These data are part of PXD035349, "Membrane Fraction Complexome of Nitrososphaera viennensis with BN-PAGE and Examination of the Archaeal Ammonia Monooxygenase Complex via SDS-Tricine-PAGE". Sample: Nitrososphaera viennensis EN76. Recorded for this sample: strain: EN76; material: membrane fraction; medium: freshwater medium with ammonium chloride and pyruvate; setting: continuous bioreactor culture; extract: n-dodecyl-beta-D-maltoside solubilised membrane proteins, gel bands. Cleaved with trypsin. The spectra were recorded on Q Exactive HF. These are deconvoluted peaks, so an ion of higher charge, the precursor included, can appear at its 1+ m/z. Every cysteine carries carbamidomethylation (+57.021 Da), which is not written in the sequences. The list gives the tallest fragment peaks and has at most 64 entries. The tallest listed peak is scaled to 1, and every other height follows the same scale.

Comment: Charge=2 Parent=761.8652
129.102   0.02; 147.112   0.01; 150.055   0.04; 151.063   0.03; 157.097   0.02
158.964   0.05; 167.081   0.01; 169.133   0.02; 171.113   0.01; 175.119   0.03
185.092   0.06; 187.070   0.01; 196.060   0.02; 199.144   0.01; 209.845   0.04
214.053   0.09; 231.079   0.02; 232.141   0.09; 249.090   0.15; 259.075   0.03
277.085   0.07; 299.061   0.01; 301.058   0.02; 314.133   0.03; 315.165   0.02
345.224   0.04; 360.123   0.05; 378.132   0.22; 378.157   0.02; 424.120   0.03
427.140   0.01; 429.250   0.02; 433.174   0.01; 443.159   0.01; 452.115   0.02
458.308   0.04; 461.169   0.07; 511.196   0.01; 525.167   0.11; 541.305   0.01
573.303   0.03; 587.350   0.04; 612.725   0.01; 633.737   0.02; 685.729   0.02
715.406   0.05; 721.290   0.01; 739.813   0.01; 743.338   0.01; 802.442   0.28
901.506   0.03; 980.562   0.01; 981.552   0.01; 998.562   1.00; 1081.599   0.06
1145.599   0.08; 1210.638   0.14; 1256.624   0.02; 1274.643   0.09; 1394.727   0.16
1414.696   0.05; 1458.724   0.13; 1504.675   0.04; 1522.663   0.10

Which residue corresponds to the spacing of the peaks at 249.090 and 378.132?
The gap is 129.042, which matches glutamate (E), residue mass 129.043.

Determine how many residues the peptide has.
13 residues long.

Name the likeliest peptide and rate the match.
TM[Oxidation]EM[Oxidation]PVSQELLGR (prob. 99%)

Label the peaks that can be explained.
171.113,int LG
175.119,y1
185.092,b2-CH4SO
231.079,b2-H2O
232.141,y2
249.090,b2
259.075,int M[Oxidation]E-H2O
277.085,int M[Oxidation]E
314.133,b3-CH4SO
315.165,int VSQ
345.224,y3
360.123,b3-H2O
378.132,b3
424.120,int M[Oxidation]EM[Oxidation]
458.308,y4
461.169,b4-CH4SO
525.167,b4
541.305,y10-CH4SO^2
573.303,y10^2
587.350,y5
715.406,y6
721.290,b6
802.442,y7
901.506,y8
980.562,y9-H2O
998.562,y9
1081.599,y10-CH4SO
1145.599,y10
1210.638,y11-CH4SO
1256.624,y11-H2O
1274.643,y11